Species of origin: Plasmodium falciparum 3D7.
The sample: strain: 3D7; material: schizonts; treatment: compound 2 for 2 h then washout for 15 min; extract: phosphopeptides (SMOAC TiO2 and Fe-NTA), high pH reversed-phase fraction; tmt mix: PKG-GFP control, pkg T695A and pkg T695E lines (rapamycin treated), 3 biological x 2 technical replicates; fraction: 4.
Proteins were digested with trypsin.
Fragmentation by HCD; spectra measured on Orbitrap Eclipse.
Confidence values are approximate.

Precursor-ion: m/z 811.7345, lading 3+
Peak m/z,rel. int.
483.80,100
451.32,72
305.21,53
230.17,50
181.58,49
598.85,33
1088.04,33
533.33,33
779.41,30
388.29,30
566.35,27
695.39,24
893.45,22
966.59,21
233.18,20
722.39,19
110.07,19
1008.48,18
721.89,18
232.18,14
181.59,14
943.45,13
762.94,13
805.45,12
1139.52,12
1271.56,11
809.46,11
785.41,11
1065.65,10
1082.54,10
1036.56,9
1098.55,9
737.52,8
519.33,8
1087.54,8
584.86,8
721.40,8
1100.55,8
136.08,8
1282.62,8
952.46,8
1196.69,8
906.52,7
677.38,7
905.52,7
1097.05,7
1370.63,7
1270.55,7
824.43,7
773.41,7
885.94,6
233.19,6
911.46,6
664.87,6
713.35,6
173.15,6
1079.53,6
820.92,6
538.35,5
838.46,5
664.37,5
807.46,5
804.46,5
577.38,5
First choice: (tmtpro)-K(tmtpro)NDVMMDS(ph)EEDK(tmtpro) (0.99)
Molecular formula: C80[13C]21H169N18[15N]6O37PS2 | Calculated mass: 2432.1786 Da | Mass error: +1.3 ppm | Protein match: Uncharacterized protein (PF3D7_1142300, Q8IHU2) | Location: 839-850 | Species: Plasmodium falciparum | Observed mass: 2432.182 Da
Matched peaks:
cleaved tag: 305.21
y1: 451.32
b3^2+: 483.80
b4^2+: 533.33
y2: 566.35
b5^2+: 598.85
b6^2+: 664.37
b6^2+ M+1: 664.87
y3-H2O: 677.38
y3: 695.39
b7^2+: 721.89
b7^2+ M+1: 722.39
b1: 737.52
b9-H3PO4^2+: 820.92
y4: 824.43
y5-H3PO4: 893.45
b3: 966.59
y6-H3PO4: 1008.48
b4: 1065.65
y7-H3PO4: 1139.52
b5: 1196.69
y8-H3PO4: 1270.55